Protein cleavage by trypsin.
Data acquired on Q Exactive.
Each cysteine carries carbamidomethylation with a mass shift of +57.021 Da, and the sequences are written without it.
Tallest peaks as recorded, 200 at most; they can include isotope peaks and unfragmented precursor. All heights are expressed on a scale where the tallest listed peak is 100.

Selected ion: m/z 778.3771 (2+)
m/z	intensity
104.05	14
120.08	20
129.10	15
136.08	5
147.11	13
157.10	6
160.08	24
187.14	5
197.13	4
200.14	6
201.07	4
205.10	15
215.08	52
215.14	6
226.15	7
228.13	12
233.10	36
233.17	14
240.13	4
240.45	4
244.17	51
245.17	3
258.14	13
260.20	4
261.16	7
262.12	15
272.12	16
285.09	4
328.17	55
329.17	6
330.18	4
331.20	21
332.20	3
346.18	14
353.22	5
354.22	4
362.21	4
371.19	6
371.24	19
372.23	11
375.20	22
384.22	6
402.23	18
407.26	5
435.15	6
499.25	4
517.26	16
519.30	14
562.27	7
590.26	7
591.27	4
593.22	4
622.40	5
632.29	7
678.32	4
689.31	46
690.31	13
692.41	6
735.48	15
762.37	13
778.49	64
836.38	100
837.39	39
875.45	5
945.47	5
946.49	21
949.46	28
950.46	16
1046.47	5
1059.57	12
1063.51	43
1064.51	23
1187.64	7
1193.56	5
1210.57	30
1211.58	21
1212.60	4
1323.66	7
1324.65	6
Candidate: MTLFNIFGDDASPK 0.99
Mods: none; Precursor mass error: +0.5 ppm; Explained intensity: 72%; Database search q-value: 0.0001; Protein match: Metacaspase (SHCRBa_190_D01_R_300, A0A059Q2Q7); Neutral mass: 1554.740 Da; Order not fixed by the main ion series: M1-T2
Annotation:
mz,ion
104.05,immonium M
120.08,immonium F
129.10,y1-H2O
147.11,y1
187.14,internal TL-CO
197.13,internal TL-H2O
200.14,internal NI-CO
205.10,a2
215.08,b2-H2O
215.14,internal TL
226.15,y2-H2O
228.13,internal NI
233.10,b2
233.17,internal LF-CO
244.17,y2
245.17,y2 13C
261.16,internal LF
262.12,internal FN
328.17,b3-H2O
329.17,b3-H2O 13C
331.20,y3
346.18,b3
362.21,internal TLF
375.20,internal LFN
384.22,y4-H2O
402.23,y4
435.15,internal FGDD
499.25,y5-H2O
517.26,y5
590.26,b5-NH3
632.29,y6
689.31,y7
690.31,y7 13C
836.38,y8
837.39,y8 13C
949.46,y9
950.46,y9 13C
1046.47,y10-NH3
1063.51,y10
1064.51,y10 13C
1193.56,y11-NH3
1210.57,y11
1211.58,y11 13C
1323.66,y12